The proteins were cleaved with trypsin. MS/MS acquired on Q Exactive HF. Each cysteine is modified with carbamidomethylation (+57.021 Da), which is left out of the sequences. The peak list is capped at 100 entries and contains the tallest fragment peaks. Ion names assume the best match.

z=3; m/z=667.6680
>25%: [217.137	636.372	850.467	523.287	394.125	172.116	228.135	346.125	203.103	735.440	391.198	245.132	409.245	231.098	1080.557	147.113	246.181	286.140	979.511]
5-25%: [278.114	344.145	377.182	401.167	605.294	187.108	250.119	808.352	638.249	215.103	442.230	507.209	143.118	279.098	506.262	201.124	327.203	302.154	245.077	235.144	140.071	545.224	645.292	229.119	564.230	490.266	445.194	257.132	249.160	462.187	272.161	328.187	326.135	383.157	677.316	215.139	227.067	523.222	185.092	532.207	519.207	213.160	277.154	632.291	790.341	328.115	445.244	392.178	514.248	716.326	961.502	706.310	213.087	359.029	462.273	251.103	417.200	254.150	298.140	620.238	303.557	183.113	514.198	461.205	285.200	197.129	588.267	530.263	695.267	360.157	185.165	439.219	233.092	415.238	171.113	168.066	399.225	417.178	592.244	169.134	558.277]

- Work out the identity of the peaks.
  147.11 y1, 246.18 y2, 409.25 y3, 523.29 y4, 636.37 y5, 735.44 y6, 850.47 y7, 979.51 y8, 1080.56 y9, 245.13 b2, 523.22 b4, 638.25 b5, 808.35 b7, 506.26 y4-17, 961.50 y8-18, 620.24 b5-18, 790.34 b7-18, 217.14 a2, 254.15 internal GIT-18, 272.16 internal GIT, 286.14 internal DLG, 327.20 internal VLN, 328.12 internal TED-18, 328.19 internal DVL, 344.15 internal DDL, 346.13 internal TED, 377.18 internal NYV, 391.20 internal LNY, 392.18 internal LYD, 394.13 internal YDD, 399.23 internal DLGI, 401.17 internal DDLG, 442.23 internal DVLN, 445.19 internal TEDV, 490.27 internal VLNY, 507.21 internal LYDD

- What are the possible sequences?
  1) MLYDDLGITEDVLNYVK: confident

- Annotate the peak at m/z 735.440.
  Ion y6 is the peak at m/z 735.440: the last 6 residues (VLNYVK), charge 1+.

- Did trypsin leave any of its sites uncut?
  No, none.